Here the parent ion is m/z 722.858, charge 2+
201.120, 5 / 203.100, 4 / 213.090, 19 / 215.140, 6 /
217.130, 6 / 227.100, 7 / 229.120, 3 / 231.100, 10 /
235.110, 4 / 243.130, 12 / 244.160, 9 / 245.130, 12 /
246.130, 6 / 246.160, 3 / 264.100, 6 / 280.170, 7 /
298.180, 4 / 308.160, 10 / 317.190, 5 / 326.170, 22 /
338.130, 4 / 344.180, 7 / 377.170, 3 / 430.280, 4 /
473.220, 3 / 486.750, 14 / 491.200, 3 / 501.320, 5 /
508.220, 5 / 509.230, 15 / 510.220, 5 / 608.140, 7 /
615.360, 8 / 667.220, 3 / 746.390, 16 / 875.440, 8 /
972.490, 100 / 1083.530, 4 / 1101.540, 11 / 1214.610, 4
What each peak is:
246.160 y2 +AR
317.190 y3 +A
430.280 y4 +L
501.320 y5 +A
615.360 y6 +N
746.390 y7 +M
875.440 y8 +E
972.490 y9 +P
486.750 y9^2
1101.540 y10 +E
1214.610 y11 +L
231.100 b2 +ET
344.180 b3 +L
473.220 b4 +E
1083.530 y10-H2O
213.090 b2-H2O
326.170 b3-H2O
203.100 a2
215.140 internal-TL
Rank 1: ETLEPEMNALAAR, probability 0.99
PTMs: none
Theoretical neutral mass: 1443.7028 Da
Bond coverage: 10 of 12
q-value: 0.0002
Precursor neutral mass: 1443.701 Da
Termini: one end was not made by the enzyme
Order not shown by the fragments: E1-T2, A12-R13

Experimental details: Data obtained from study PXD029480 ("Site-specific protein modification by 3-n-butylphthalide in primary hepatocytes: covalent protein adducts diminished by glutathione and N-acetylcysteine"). Taxon: Rattus norvegicus. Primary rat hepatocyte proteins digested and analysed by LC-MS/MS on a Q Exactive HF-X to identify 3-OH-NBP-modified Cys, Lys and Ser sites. Digested with trypsin. The mass spectrometer was Q Exactive HF-X.